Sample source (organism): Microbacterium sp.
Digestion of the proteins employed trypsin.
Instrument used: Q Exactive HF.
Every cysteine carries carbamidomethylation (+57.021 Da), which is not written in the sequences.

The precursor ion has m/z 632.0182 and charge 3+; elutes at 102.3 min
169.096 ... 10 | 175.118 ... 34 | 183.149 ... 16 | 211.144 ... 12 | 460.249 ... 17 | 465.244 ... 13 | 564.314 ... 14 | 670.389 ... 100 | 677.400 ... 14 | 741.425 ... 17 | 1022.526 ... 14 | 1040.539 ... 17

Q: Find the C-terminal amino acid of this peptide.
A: Arginine, i.e. R.

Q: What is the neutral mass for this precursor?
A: 1893.033 Da, from (m/z − 1.00728) × 3.

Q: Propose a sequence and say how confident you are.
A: EVVHVLFSEIAPLVADR (99%)

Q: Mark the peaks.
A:
  169.096 internal AP
  175.118 y1+
  183.149 internal PL-CO
  211.144 internal PL
  460.249 y4+
  465.244 b4+
  564.314 b5+
  670.389 y6+
  677.400 b6+
  741.425 y7+
  1022.526 b9-H2O+
  1040.539 b9+

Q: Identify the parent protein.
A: Large ribosomal subunit protein bL17 (rplQ, A0A4Y4B5E9, Microbacterium maritypicum), residues 74 to 90.

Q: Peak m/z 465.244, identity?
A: m/z: 465.244 | Ion: b4+ | Description: the first 4 residues (EVVH), charge 1+